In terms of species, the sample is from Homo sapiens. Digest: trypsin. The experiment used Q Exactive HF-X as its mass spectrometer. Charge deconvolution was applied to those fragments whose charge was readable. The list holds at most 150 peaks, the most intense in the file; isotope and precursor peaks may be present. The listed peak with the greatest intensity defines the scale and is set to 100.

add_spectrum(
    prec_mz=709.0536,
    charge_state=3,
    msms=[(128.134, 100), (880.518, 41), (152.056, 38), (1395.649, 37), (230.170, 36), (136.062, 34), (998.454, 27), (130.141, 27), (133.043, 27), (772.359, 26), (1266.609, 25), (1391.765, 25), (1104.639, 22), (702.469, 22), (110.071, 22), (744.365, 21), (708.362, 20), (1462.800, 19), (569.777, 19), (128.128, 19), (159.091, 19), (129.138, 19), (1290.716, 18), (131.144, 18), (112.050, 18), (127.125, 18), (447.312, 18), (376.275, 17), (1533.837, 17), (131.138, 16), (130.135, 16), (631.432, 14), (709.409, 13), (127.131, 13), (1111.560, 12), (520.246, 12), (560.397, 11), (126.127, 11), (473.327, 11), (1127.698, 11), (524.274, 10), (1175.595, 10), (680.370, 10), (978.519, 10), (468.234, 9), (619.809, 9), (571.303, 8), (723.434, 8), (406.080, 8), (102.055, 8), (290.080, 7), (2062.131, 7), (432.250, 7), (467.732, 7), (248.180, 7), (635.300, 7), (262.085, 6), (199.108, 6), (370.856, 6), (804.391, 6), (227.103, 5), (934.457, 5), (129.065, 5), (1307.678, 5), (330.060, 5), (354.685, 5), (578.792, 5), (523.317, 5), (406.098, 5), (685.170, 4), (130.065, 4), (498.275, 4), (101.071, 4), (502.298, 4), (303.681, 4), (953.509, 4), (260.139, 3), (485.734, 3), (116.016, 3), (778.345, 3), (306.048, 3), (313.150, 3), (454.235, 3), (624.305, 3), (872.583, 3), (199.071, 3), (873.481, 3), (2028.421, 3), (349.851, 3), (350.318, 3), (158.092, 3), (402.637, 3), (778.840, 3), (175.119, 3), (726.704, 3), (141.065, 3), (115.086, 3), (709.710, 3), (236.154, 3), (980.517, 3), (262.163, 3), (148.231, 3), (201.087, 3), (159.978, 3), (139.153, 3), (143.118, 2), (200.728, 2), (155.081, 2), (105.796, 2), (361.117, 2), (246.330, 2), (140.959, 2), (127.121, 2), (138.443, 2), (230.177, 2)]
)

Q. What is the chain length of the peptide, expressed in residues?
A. 17 residues.

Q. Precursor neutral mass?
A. It comes to 2124.139 Da, via (m/z − 1.00728) × 3.

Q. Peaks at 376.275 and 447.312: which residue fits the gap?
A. That is a gap of 71.037, so it matches alanine (A) (residue mass 71.037).

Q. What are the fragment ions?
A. 376.275 = y1, 447.312 = y2, 560.397 = y3, 631.432 = y4, 702.469 = y5, 872.583 = y7, 1127.698 = y10, 635.300 = b4, 772.359 = b5, 998.454 = b7, 571.303 = b4-CH4SO, 708.362 = b5-CH4SO, 934.457 = b7-CH4SO, 744.365 = a5, 102.055 = immonium E, 110.071 = immonium H, 230.170 = cleaved tag, 126.127 = tag reporter, 127.121 = tag reporter, 127.125 = tag reporter, 127.131 = tag reporter, 128.128 = tag reporter, 128.134 = tag reporter, 129.138 = tag reporter, 130.135 = tag reporter, 130.141 = tag reporter, 131.138 = tag reporter, 131.144 = tag reporter

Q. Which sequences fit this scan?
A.
- (tmt)-SNM(ox)GHPEPASGLAALAK(tmt): 99%

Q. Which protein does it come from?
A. Fatty acid synthase (FASN, P49327), residues 327 to 343.

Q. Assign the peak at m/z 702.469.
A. The peak at m/z 702.469 is the ion y5, which here means the last 5 residues (AALAK), charge 1+.

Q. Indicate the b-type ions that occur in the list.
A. b4, b5 and b7.

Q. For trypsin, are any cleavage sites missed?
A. No missed cleavages.